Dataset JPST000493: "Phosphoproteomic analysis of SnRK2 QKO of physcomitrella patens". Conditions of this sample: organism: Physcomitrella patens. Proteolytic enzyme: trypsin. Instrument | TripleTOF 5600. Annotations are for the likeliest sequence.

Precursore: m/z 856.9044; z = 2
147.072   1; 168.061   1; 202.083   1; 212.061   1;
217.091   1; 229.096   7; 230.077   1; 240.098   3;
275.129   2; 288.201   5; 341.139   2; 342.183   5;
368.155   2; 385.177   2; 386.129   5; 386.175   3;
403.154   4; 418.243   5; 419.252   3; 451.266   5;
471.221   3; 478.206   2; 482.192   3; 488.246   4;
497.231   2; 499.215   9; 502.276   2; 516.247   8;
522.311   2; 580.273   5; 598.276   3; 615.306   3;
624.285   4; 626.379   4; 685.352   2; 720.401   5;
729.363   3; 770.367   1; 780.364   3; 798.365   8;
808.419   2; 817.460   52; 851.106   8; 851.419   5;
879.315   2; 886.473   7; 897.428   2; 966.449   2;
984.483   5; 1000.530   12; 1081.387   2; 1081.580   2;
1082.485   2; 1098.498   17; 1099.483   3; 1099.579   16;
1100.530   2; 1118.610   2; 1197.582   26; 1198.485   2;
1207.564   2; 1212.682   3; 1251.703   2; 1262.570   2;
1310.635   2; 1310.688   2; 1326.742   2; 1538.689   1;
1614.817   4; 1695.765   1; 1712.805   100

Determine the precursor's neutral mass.
1711.794 Da, where the mass equals 2 times (m/z − 1.00728).

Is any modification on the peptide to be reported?
Yes, as follows: phosphorylation on S8.

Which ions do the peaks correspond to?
{"y2 +LR": 288.201, "y3 +Y": 451.266, "y4 +A": 522.311, "y6 +PT": 720.401, "y7 +P": 817.460, "y9 +NS[+79.9663]": 1098.498, "y10 +V": 1197.582, "y11 +I": 1310.635, "b4": 403.154, "b5 +I": 516.247, "b6 +V": 615.306, "b7 +N": 729.363, "b14": 1538.689, "y8-H3PO4": 886.473, "y8-H2O": 966.449, "y9-H3PO4": 1000.530, "y10-H3PO4": 1099.579, "y11-H3PO4": 1212.682, "y12-H3PO4": 1326.742, "b4-NH3": 386.129, "b5-NH3": 499.215, "b6-NH3": 598.276, "b8-H3PO4": 798.365, "b8-NH3": 879.315, "a5": 488.246, "prec": 1712.805, "int. SN": 202.083, "int. NN": 229.096}

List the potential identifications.
SSNNIVNS[+79.9663]PPTAYLR (confident)

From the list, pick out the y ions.
y2, y3, y4, y6, y7, y9, y10 and y11.